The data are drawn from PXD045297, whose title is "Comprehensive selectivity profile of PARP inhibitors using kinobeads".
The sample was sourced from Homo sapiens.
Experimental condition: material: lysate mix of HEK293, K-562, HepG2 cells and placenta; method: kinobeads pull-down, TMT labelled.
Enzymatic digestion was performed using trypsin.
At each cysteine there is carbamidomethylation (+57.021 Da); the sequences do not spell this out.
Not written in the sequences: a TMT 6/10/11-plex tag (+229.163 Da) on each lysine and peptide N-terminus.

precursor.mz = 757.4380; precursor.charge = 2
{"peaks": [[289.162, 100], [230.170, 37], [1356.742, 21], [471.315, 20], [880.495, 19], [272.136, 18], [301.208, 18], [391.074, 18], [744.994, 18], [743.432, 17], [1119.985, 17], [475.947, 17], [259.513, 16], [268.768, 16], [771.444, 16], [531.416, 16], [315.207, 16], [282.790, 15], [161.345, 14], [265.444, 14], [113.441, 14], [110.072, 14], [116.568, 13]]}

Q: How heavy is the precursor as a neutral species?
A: 1512.861 Da, i.e. (m/z − 1.00728) × 2.

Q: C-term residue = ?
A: Arginine, symbol R.

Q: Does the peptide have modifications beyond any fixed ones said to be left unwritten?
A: No modifications to list.

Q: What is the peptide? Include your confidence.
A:
* AVAYHLIIDNR 0.99

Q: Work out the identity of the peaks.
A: 289.162 = y2 +NR, 743.432 = y6, 880.495 = y7 +H, 301.208 = b1 +A, 471.315 = b3 +VA, 771.444 = b5 +YH, 272.136 = y2-NH3, 110.072 = imm H, 230.170 = whole tag

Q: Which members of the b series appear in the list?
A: b1, b3 and b5.

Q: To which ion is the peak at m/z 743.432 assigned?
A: The signal at m/z 743.432 is annotated y6: the last 6 residues (LIIDNR), charge 1+.

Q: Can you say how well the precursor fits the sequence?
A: Since the calculated m/z is 757.4381, the error works out to -0.1 ppm.